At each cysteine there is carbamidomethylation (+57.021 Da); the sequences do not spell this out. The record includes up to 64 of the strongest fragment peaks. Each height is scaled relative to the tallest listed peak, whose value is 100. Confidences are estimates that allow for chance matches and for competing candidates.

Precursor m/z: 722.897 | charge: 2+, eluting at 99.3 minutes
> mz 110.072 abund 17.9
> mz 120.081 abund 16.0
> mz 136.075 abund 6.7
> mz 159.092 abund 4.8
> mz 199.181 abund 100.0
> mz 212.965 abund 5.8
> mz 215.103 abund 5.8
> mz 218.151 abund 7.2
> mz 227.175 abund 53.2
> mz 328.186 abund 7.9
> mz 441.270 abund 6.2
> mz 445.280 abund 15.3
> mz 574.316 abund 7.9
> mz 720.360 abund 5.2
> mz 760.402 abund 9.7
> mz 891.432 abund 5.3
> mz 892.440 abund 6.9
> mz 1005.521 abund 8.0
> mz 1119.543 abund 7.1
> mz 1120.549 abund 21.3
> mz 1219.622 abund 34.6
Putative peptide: LIVDLMWEGGIAK
Estimated confidence: 99%
Modifications: none; Monoisotopic mass: 1443.7796 Da; Intensity explained: 65%; Cleavages seen: 8 of 12; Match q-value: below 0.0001; Observed mass: 1443.779 Da; Residues whose order the peaks leave open: G9-I11, A12-K13
Identified fragments: y2 at 218.151 | y5 at 445.280 | y6 at 574.316 | y7 at 760.402 | y8 at 891.432 | y10 at 1119.543 | b2 at 227.175 | b4 at 441.270 | a2 at 199.181 | int VD at 215.103 | int IVD at 328.186 | Imm-W at 159.092

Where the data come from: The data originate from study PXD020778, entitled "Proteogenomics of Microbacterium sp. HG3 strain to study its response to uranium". The sample was sourced from Microbacterium sp. The sample: strain: HG3. Protease for the digest: trypsin. Measured on Q Exactive HF.